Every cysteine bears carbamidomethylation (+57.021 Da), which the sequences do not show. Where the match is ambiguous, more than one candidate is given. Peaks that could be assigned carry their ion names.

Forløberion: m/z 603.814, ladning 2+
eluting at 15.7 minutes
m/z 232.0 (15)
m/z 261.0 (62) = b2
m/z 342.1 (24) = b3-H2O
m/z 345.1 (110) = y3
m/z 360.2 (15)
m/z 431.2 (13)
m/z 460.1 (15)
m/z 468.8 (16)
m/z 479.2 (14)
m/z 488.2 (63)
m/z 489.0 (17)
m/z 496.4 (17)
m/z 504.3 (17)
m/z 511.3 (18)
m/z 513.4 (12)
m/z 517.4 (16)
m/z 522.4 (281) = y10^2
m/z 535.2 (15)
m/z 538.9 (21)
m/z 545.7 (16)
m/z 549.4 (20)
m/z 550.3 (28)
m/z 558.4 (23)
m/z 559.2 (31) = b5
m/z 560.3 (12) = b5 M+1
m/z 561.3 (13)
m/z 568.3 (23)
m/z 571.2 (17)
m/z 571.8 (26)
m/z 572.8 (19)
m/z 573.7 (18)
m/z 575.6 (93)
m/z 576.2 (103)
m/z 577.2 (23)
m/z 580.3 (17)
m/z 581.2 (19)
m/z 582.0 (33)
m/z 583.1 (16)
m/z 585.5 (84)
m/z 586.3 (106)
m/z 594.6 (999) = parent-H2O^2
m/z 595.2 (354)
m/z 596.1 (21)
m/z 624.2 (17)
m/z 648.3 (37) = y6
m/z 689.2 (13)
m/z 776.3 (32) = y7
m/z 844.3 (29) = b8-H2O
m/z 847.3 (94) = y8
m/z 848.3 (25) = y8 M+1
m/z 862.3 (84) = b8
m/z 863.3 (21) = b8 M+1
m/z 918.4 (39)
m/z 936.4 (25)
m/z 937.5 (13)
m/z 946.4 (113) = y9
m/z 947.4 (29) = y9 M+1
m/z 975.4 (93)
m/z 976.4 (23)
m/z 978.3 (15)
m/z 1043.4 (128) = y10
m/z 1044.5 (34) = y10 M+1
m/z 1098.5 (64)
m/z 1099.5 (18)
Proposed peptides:
1. [+26.0157]-HPVAQSTDGIR | 0.80
2. none of these | 0.20
Neutral mass: 1205.613 Da

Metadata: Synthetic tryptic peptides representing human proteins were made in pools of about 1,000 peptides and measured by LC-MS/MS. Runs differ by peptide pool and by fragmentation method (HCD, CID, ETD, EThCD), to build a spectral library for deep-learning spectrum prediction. Experimental condition: run type: standard; material: synthetic tryptic peptide pool. Tandem mass spectra were obtained on Orbitrap Fusion ETD by means of CID fragmentation. MS2 resolution: low (0.5 m/z tolerance). Sample: chemically synthesised peptides.